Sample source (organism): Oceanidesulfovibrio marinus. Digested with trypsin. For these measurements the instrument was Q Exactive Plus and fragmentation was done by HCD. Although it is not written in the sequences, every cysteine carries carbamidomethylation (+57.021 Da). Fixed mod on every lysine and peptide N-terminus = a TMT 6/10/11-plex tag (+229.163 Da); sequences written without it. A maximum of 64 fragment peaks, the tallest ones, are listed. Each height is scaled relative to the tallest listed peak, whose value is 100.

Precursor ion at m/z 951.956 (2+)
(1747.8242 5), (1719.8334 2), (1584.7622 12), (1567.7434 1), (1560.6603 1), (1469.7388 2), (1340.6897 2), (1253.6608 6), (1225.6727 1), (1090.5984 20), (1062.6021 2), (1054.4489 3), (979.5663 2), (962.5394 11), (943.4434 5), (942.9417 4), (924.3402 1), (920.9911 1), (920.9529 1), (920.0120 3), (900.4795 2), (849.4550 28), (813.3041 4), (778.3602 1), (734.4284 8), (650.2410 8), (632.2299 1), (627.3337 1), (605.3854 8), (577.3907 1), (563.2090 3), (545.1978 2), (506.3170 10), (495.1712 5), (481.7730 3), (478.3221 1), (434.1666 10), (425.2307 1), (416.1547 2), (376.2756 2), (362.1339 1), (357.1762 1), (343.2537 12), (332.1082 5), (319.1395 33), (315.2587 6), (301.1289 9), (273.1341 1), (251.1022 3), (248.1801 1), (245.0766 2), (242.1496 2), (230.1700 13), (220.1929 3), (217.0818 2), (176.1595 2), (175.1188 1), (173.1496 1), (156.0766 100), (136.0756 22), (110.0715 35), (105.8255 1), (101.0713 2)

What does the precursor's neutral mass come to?
The neutral mass is 1901.897 Da, from (m/z − 1.00728) × 2.

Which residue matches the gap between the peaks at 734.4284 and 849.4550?
The residue mass of aspartate (D) is 115.0269, which matches the gap of 115.0266.

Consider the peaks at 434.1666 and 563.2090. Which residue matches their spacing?
Observed difference: 129.0424. Matching residue: glutamate (E). Residue mass: 129.0426.

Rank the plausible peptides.
LYVEDLQYSEDYH
Est. probability: 99%

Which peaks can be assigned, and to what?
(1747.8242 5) b12+, (1719.8334 2) a12+, (1584.7622 12) b11+, (1567.7434 1) b11-NH3+, (1560.6603 1) y12+, (1469.7388 2) b10+, (1340.6897 2) b9+, (1253.6608 6) b8+, (1225.6727 1) a8+, (1090.5984 20) b7+, (1062.6021 2) a7+, (1054.4489 3) y8+, (979.5663 2) unknown, (962.5394 11) b6+, (943.4434 5) p-NH3++, (942.9417 4) p-H2O++, (924.3402 1) y7-NH3+, (920.9911 1) unknown, (920.9529 1) unknown, (920.0120 3) unknown, (900.4795 2) unknown, (849.4550 28) b5+, (813.3041 4) y6+, (778.3602 1) unknown, (734.4284 8) b4+, (650.2410 8) y5+, (632.2299 1) y5-H2O+, (627.3337 1) unknown, (605.3854 8) b3+, (577.3907 1) a3+, (563.2090 3) y4+, (545.1978 2) y4-H2O+, (506.3170 10) b2+, (495.1712 5) int(YSED), (481.7730 3) unknown, (478.3221 1) a2+, (434.1666 10) y3+, (425.2307 1) unknown, (416.1547 2) y3-H2O+, (376.2756 2) unknown, (362.1339 1) unknown, (357.1762 1) int(DLQ), (343.2537 12) b1+, (332.1082 5) int(SED), (319.1395 33) y2+, (315.2587 6) a1+, (301.1289 9) y2-H2O+, (273.1341 1) unknown, (251.1022 3) int(YS), (248.1801 1) unknown, (245.0766 2) int(ED), (242.1496 2) int(LQ), (230.1700 13) whole tag, (220.1929 3) unknown, (217.0818 2) int(SE), (176.1595 2) unknown, (175.1188 1) unknown, (173.1496 1) unknown, (156.0766 100) y1+, (136.0756 22) immonium Y, (110.0715 35) immonium H, (105.8255 1) unknown, (101.0713 2) immonium Q

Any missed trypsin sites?
No site was missed.

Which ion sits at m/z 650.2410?
That's y5+ at m/z 650.2410, in other words the last 5 residues (SEDYH), charge 1+.